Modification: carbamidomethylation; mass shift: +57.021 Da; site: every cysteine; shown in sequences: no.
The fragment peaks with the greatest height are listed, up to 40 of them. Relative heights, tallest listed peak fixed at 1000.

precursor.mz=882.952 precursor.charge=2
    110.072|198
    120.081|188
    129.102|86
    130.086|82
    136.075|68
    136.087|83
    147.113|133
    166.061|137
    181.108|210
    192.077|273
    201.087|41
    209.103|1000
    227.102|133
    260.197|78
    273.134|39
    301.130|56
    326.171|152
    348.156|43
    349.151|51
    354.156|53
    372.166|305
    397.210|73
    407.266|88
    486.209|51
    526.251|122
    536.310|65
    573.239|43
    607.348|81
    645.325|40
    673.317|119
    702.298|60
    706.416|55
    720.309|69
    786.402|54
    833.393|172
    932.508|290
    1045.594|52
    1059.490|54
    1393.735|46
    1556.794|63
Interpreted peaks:
b2	209.103
b3	372.166
y8	932.508
a2	181.108
H immonium	110.072
F immonium	120.081
b7	833.393
int. PEV	326.171
y1	147.113
int. PE	227.102
int. PEVAE	526.251
int. PEVAEF	673.317
y3	407.266
y1-H2O	129.102
y1-NH3	130.086
y5	607.348
y2	260.197
int. PEVA	397.210
b6	720.309
Y immonium	136.075
y4	536.310
y13	1556.794
b6-H2O	702.298
int. HY	301.130
y6	706.416
b9	1059.490
b3-H2O	354.156
y9	1045.594
int. NSF	349.151
b4	486.209
y12	1393.735
int. AEF	348.156
b5	573.239
int. AE	201.087
int. HY-CO	273.134
Best match: AHYNSFLPEVAEFIK
Probability: 0.99
Modifications: none; Chemical formula: C84H121N19O23; Monoisotopic mass: 1763.8883 Da; Intensity explained: 88%; Backbone bonds with an ion: 12 of 14; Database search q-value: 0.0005; Neutral mass: 1763.889 Da

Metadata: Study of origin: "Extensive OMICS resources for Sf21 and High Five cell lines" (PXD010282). Species in the dataset: Spodoptera frugiperda and Trichoplusia ni. Conditions of this sample: strain: Sf21; material: cells; extract: tryptic peptides, high pH reversed-phase prefractionated; method: MaxQuant Andromeda peak list, HCD FTMS. Digestion: trypsin. Where isotope peaks gave a fragment's charge, it was converted to its singly charged m/z.